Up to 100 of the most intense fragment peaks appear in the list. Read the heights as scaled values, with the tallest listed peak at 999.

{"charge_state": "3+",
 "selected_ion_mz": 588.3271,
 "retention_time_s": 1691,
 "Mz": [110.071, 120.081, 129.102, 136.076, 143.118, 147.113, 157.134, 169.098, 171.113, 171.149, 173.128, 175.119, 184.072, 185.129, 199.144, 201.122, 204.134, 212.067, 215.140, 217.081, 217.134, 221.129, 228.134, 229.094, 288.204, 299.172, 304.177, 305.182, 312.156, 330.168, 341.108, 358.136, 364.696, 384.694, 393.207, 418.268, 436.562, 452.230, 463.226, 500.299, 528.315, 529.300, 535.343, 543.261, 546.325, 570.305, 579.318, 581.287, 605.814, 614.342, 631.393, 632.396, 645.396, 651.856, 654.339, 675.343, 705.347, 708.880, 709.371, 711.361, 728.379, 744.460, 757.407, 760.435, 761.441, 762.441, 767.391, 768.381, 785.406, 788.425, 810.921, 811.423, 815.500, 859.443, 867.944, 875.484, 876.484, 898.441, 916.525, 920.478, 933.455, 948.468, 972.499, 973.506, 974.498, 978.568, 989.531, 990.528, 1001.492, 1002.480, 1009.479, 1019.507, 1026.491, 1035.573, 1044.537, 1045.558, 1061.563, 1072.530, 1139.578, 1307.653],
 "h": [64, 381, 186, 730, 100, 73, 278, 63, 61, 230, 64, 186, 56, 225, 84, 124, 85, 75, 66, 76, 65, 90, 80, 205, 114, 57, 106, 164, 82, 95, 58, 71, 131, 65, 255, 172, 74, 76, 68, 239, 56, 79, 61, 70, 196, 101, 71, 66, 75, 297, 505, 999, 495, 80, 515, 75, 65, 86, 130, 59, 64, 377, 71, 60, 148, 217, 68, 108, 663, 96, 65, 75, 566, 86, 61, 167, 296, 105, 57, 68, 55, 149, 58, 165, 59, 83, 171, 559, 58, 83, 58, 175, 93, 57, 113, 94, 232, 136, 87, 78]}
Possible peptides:
- RFPVNNGYAVVQLTGK | confident
Modified residues: none
Elemental formula: C80H127N23O22
Monoisotopic mass: 1761.9526 Da
Matched intensity: 42%
Cleavages seen: 14 of 15
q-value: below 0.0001
Protein match: Periplasmic chaperone PpiD (Celly_0796, F0RCF1)
Protein positions: 539-554
Measured neutral mass: 1761.959 Da
Order not shown by the fragments: R1-F2
Peak identities: 120.08 (imm F), 129.10 (y1-H2O+), 136.08 (imm Y), 147.11 (y1+), 201.12 (b3++), 204.13 (y2+), 304.18 (b2+), 305.18 (y3+), 364.70 (b6++), 384.69 (b7-NH3++), 393.21 (b7++), 418.27 (y4+), 500.30 (b4+), 528.32 (y5-H2O+), 529.30 (y5-NH3+), 546.33 (y5+), 614.34 (b5+), 645.40 (y6+), 711.36 (b6-NH3+), 728.38 (b6+), 744.46 (y7+), 757.41 (a7+), 767.39 (b7-H2O+), 768.38 (b7-NH3+), 785.41 (b7+), 815.50 (y8+), 920.48 (a8+), 948.47 (b8+), 978.57 (y9+), 1001.49 (b9-H2O+), 1002.48 (b9-NH3+), 1019.51 (b9+), 1035.57 (y10+)
Apparently also in the isolation window: ISEIFDINNPALQNNEEHKK [z=4] - 330.17 (b3+), 705.35 (b6+), 898.44 (y7+), 1026.49 (y8+), 1139.58 (y9+)

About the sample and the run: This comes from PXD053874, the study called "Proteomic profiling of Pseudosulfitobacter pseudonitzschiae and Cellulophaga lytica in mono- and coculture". The study covers Cellulophaga lytica and Pseudosulfitobacter pseudonitzschiae. Sample conditions: material: cells from agar colonies; medium: RMAR agar (1.2% agar). Protein cleavage by trypsin. Data were collected with HCD fragmentation on Orbitrap Exploris 480.